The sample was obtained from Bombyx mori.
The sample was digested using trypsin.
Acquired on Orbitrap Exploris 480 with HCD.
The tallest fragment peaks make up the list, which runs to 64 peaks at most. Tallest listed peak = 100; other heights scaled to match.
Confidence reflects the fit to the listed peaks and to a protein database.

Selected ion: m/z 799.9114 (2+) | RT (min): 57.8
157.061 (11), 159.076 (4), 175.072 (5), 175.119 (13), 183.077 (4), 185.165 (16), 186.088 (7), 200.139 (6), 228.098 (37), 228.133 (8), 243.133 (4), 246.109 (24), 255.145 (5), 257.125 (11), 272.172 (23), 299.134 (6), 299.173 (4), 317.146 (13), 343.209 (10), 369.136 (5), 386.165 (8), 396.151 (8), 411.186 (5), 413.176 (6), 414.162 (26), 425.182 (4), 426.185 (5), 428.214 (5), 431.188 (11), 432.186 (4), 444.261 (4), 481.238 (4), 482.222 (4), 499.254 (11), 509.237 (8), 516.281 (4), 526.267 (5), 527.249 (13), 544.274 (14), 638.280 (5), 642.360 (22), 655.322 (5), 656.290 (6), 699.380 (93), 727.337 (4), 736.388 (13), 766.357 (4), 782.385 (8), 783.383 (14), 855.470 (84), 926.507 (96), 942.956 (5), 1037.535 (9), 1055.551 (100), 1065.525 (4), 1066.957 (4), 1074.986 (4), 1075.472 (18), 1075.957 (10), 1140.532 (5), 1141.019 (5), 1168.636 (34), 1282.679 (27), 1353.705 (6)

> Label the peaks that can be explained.
| m/z | ion |
|---|---|
| 175.119 | y1 |
| 272.172 | y2 |
| 343.209 | y3 |
| 444.261 | y4 |
| 642.360 | y6 |
| 699.380 | y7 |
| 855.470 | y9 |
| 926.507 | y10 |
| 1055.551 | y11 |
| 1168.636 | y12 |
| 1282.679 | y13 |
| 1353.705 | y14 |
| 175.072 | b2 |
| 246.109 | b3 |
| 317.146 | b4 |
| 431.188 | b5 |
| 544.274 | b6 |
| 255.145 | y2-NH3 |
| 1037.535 | y11-H2O |
| 157.061 | b2-H2O |
| 228.098 | b3-H2O |
| 299.134 | b4-H2O |
| 413.176 | b5-H2O |
| 414.162 | b5-NH3 |
| 526.267 | b6-H2O |
| 527.249 | b6-NH3 |
| 656.290 | b7-NH3 |
| 516.281 | a6 |
| 159.076 | internal SA |
| 186.088 | internal AN |
| 200.139 | internal NL-CO |
| 228.133 | internal NL |
| 243.133 | internal LE |
| 257.125 | internal AAN |
| 299.173 | internal ANL |
| 428.214 | internal ANLE |

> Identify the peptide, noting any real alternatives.
SSAANLEAGVGPTTAPR
Estimated probability: 99%

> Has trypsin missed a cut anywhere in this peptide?
Missed sites: 0.